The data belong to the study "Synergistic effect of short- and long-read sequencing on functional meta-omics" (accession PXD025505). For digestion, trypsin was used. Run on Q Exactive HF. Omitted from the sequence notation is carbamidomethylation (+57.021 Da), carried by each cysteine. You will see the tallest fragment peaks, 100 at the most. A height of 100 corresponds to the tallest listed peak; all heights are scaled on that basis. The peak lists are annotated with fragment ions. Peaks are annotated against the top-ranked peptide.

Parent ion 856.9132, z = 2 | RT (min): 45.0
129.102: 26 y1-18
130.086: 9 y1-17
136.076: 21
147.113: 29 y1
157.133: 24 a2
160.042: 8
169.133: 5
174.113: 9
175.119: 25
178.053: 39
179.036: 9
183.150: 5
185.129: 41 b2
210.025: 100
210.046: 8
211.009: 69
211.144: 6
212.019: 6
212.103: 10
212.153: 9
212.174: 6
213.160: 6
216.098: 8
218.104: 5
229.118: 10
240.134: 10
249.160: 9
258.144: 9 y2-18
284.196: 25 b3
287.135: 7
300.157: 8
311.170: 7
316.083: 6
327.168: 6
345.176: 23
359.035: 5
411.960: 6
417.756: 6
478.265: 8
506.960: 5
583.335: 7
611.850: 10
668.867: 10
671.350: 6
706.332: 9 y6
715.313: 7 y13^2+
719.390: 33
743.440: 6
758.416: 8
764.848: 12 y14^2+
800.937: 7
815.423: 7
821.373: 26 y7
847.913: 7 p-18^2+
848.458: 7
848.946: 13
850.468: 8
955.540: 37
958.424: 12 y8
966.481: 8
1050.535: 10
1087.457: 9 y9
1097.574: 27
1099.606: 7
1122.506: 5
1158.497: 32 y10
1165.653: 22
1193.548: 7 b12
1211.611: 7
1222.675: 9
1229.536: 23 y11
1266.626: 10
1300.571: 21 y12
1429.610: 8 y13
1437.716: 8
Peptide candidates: {"ALVEAAAEHDEGLMEK": 0.99}
Modifications: none | Calculated monoisotopic mass: 1711.8087 Da | Precursor neutral mass: 1711.812 Da | Stretches of unproven order: A1-L2, E11-G12, L13-E15